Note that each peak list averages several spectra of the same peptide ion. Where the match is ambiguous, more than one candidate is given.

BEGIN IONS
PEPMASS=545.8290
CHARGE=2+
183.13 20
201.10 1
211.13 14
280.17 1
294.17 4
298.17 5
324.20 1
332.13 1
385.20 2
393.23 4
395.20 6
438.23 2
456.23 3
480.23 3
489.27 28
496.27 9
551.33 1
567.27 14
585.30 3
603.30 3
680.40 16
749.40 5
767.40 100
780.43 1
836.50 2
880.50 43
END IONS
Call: LPISLATTFK (prob. 99%)
Modifications: none
Elemental formula: C52H87N11O14
Calculated mass: 1089.6434 Da
Matched intensity: 91%
Protein's organism: Rattus norvegicus
Annotation: 294.17 (y2); 395.20 (y3); 496.27 (y4); 567.27 (y5); 680.40 (y6); 767.40 (y7); 880.50 (y8); 489.27 (y9++); 211.13 (b2); 324.20 (b3); 749.40 (y7-H2O); 480.23 (y9-H2O++); 393.23 (b4-H2O); 183.13 (a2)

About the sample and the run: Sample origin: Rattus norvegicus. Fragmentation method: CID. MS2 resolution: low (0.5 m/z tolerance).